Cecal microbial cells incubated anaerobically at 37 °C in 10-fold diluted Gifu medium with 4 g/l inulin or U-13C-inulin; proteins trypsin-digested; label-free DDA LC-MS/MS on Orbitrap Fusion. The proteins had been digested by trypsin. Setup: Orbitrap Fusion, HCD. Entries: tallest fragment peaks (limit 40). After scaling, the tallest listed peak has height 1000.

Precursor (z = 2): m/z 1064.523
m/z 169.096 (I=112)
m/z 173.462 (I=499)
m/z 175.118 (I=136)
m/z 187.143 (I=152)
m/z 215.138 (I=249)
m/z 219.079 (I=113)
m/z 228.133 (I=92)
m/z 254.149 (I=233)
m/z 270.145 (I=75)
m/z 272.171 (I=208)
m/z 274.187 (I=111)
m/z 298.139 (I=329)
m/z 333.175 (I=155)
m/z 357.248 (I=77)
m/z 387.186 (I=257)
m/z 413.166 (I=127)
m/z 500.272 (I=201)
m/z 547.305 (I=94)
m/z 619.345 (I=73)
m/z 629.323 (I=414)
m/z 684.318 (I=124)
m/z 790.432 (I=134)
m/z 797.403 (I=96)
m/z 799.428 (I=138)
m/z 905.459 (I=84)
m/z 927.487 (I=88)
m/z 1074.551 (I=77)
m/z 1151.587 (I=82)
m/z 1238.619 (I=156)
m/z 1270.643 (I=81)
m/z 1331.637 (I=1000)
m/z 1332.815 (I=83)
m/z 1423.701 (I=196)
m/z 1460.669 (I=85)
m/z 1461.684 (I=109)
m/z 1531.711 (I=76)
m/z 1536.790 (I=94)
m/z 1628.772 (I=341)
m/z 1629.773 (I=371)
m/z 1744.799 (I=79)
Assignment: ITGLDPAEPC(cam)FQGLPEEVR [99%]
PTMs: carbamidomethylation on C10 | Formula: C93H146N24O31S | Theoretical neutral mass: 2127.0307 Da | Share of listed intensity explained: 65% | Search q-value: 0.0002
Ion assignments: y11 at 1331.64 | y5 at 629.32 | y14+i at 1629.77 | y14 at 1628.77 | int(PAE) at 298.14 | int(TGLD) at 387.19 | b2 at 215.14 | b3-H2O at 254.15 | b5 at 500.27 | a2 at 187.14 | y7 at 799.43 | y1 at 175.12 | int(DPAE) at 413.17 | int(PA) at 169.10 | y2 at 274.19 | y12+i at 1461.68 | b8 at 797.40 | y8 at 927.49 | y12 at 1460.67 | y9 at 1074.55 | y13 at 1531.71